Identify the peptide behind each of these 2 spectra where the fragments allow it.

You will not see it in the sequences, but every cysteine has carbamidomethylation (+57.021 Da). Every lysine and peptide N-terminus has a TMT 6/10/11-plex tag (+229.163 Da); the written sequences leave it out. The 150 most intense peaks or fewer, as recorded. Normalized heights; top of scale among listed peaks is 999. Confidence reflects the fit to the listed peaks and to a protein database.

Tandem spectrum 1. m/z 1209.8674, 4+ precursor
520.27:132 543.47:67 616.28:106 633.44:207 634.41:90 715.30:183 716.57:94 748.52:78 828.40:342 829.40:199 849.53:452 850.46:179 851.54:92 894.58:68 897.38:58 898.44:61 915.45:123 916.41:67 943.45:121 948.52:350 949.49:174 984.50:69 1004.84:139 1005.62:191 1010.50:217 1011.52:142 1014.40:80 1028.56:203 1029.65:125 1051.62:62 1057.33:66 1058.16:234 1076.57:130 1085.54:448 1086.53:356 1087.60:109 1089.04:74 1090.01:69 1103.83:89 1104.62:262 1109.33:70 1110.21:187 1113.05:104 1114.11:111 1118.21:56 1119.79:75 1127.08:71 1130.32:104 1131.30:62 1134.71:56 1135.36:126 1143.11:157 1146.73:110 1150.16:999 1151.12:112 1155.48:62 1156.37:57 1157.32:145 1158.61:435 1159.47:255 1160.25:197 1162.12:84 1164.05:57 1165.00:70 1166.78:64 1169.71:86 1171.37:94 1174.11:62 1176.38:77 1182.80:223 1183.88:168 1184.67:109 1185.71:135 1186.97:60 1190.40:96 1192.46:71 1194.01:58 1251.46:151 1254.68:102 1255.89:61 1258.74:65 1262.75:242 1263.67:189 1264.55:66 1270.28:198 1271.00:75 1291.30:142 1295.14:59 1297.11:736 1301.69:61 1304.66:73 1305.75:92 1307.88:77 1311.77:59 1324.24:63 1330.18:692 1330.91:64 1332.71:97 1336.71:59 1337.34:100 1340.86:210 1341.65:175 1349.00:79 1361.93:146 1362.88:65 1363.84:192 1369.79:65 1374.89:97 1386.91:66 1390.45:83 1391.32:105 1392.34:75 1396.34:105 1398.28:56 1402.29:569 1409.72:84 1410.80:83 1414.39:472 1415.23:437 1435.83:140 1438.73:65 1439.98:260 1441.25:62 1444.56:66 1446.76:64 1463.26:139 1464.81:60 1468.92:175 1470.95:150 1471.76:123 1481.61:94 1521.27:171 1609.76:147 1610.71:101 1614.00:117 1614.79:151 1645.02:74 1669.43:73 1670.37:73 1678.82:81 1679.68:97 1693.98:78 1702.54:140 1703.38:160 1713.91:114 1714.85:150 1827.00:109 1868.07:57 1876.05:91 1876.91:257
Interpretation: EEQVISLGPQVAEGENVFGVCHIFASFNDTFVHVTDLSGK at M+1, probability 40%; EEQVISLGPQVAEGEN[Deamidated]VFGVCHIFASFNDTFVHVTDLSGK, probability 25%; EEQVISLGPQ[Deamidated]VAEGENVFGVCHIFASFNDTFVHVTDLSGK, probability 15%
Interpreted peaks (best match):
520.27: y3
616.28: b3
633.44: y4
634.41: y4+i
715.30: b4
748.52: y5
828.40: b5
829.40: b5+i
849.53: y6
850.46: y6+i
897.38: b6-18
915.45: b6
916.41: b6+i
948.52: y7
949.49: y7+i
1010.50: b7-18
1028.56: b7
1029.65: b7+i
1085.54: b8 or y8
1114.11: y18(2+)
1184.67: y9
1262.75: y20(2+)
1340.86: y22(2+)
1361.93: b23(2+)
1409.72: b11
1410.80: b11+i
1414.39: y23(2+)
1470.95: b25(2+)
1609.76: b13
1610.71: b13+i
1614.00: y27(2+)
1645.02: b28(2+)
1702.54: b29(2+)
1713.91: y29(2+)
1876.05: y32(2+) or b32(2+)

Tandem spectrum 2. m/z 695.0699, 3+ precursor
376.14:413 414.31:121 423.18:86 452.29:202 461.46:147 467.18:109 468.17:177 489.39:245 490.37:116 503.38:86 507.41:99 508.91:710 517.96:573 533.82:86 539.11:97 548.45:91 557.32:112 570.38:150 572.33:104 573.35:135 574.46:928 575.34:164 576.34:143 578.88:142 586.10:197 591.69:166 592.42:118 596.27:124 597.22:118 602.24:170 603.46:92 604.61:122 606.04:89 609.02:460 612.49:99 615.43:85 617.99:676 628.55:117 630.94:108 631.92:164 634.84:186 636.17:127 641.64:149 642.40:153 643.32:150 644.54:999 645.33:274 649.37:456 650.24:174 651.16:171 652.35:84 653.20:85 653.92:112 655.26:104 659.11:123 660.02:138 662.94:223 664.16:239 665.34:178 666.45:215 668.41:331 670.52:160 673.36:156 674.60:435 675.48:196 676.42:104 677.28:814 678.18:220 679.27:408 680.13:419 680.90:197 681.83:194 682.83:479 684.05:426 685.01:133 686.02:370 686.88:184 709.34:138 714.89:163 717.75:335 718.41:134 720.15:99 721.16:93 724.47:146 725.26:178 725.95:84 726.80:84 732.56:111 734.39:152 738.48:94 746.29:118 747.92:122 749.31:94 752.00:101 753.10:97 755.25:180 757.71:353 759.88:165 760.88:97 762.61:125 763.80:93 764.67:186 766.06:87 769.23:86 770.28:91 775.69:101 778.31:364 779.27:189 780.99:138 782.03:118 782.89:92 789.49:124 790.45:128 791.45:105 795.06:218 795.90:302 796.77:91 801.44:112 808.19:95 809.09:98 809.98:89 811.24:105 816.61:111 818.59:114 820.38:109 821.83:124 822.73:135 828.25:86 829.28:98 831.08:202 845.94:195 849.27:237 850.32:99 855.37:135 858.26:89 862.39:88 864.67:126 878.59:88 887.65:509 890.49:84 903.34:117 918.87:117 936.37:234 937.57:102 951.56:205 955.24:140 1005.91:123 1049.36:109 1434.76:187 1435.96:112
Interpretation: LAPPLVTLLSAEPELQY, probability 90%
Formula: C95[13C]4H160N19[15N]O28
Intensity explained: 30%
Bond coverage: 10 of 16
Peptide ends: one end was not made by the enzyme
Order taken from the database: L1-A2, P3-V6, T7-L8, P13-E14
Interpreted peaks:
414.31: b2
423.18: y3
508.91: b8-18(2+)
517.96: b8(2+)
574.46: b9(2+)
609.02: b10-18(2+)
617.99: b10(2+)
644.54: b11-18(2+)
649.37: y5
650.24: y5+i
717.75: b12(2+)
757.71: b13-18(2+)
778.31: y6
779.27: y6+i
820.38: b6
831.08: b14(2+)
849.27: y7
850.32: y7+i
887.65: b15(2+)
936.37: y8
951.56: b16(2+)
1049.36: y9
1434.76: b12

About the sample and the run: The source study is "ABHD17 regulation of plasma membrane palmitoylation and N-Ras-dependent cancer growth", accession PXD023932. Sample from Homo sapiens. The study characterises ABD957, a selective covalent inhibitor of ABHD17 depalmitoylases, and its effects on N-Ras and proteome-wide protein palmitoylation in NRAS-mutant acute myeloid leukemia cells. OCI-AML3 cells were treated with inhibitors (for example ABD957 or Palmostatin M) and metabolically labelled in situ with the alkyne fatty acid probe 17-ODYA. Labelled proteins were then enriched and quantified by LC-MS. Cleavage enzyme: trypsin. Which fragmentation method? CID. Fragments were measured at unit resolution, so match them within 0.5 m/z.